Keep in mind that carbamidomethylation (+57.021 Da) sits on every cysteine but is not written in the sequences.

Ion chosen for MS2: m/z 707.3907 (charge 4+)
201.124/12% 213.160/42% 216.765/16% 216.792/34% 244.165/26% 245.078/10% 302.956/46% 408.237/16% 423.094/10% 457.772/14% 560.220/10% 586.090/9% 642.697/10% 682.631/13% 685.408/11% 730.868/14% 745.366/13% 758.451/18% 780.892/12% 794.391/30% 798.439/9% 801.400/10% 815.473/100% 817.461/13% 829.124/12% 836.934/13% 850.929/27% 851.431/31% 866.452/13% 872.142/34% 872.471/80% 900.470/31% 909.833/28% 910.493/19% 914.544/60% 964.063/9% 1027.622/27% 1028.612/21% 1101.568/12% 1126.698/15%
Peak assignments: y2 +PK = 244.165, y7 = 758.451, y8 +G = 815.473, y8²⁺ = 408.237, y9 +V = 914.544, y9²⁺ = 457.772, y10 +L = 1027.622, y11 +V = 1126.698, y23³⁺ = 829.124, y24³⁺ +E = 872.142, y25³⁺ +L = 909.833, b2 +VL = 213.160, b8 = 900.470, b14²⁺ = 794.391, b15²⁺ +I = 850.929, y8-NH3 = 798.439, a8 = 872.471, int. ED = 245.078, b15²⁺ iso1 = 851.431
Suggested sequence: VLEDSDLKKSDIDEIVLVGGSTRIPK
Probability correct: 90%
Mods: none
Theoretical neutral mass: 2825.5386 Da
Bond coverage: 11 of 25
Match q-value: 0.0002
From protein: Endoplasmic reticulum chaperone BiP (HSPA5, P11021)
Organism: Homo sapiens
Measured neutral mass: 2825.534 Da
Order not shown by the fragments: D4-K8, K9-E14, G20-I24, P25-K26

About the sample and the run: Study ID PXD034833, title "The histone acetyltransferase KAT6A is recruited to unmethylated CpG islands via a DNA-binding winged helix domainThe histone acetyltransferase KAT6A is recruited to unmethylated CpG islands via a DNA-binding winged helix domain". Sample organism: Homo sapiens. Conditions of this sample: strain: HEK293; material: cells; extract: FLAG immunoprecipitation. Digestion enzyme: trypsin. Fragmentation was carried out by HCD, with Q Exactive HF as the instrument.